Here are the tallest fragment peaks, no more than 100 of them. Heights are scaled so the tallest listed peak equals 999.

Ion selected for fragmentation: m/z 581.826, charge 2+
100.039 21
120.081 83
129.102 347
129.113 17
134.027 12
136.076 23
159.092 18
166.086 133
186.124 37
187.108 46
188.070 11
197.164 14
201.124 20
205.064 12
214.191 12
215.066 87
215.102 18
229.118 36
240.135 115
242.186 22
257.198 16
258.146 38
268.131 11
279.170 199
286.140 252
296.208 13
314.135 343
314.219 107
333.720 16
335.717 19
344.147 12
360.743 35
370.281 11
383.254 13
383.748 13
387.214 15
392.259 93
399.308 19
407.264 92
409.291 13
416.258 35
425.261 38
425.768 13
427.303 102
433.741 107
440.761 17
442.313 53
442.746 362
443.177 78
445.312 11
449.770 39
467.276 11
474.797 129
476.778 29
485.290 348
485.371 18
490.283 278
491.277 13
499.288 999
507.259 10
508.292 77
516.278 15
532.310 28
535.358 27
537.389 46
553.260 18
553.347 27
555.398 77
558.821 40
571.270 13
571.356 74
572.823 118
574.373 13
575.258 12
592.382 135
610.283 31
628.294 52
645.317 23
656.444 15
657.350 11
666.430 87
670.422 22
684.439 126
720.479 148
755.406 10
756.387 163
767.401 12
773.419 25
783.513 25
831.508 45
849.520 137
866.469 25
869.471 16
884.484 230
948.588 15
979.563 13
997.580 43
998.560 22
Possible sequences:
* [+42.0106]-GDVEKGKKIF [0.99]
Mods: acetylation on the N-terminus; Molecular formula: C53H87N13O16; Share of listed intensity explained: 72%; Cleavages seen: 9 of 9; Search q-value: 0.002
Ions assigned: 100.04 b1 | 120.08 imm F | 166.09 y1 | 186.12 internal KG | 187.11 internal DV-CO | 201.12 internal VE-CO | 214.19 internal KI-CO | 215.07 b2 | 215.10 internal DV | 229.12 internal VE | 240.14 internal EK-H2O | 242.19 internal KI | 257.20 internal KK | 258.15 internal EK | 279.17 y2 | 286.14 b5(2+) | 314.14 b3 | 314.22 internal KGK | 344.15 internal DVE | 360.74 y6(2+) | 370.28 internal KKI | 407.26 y3 | 416.26 y7-H2O(2+) | 425.26 y7(2+) | 427.30 internal GKKI | 433.74 b8-H2O(2+) | 442.31 internal KGKK | 442.75 b8(2+) | 443.18 b4 | 474.80 y8(2+) | 490.28 b9-H2O(2+) | 499.29 b9(2+) | 532.31 y9(2+) | 535.36 y4 | 553.26 b5-H2O | 571.27 b5 | 572.82 parent-H2O(2+) | 592.38 y5 | 610.28 b6-H2O | 628.29 b6 | 720.48 y6 | 756.39 b7 | 831.51 y7-H2O | 849.52 y7 | 866.47 b8-H2O | 884.48 b8 | 948.59 y8 | 979.56 b9-H2O

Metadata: The sample is from Homo sapiens. Hypotonic sperm lysis, reduction/alkylation, HCl acid extraction and TCA precipitation of protamines; SDS-PAGE protamine 1/2 bands digested with trypsin, chymotrypsin or elastase; nanoLC C18 30 min gradient, Orbitrap Fusion Lumos data-dependent MS/MS. Sample details: material: sperm; extract: acid-extracted protamines, gel bands of protamine 1 and 2. Cleavage enzyme: chymotrypsin. Measurements were performed with Orbitrap Fusion Lumos as the instrument.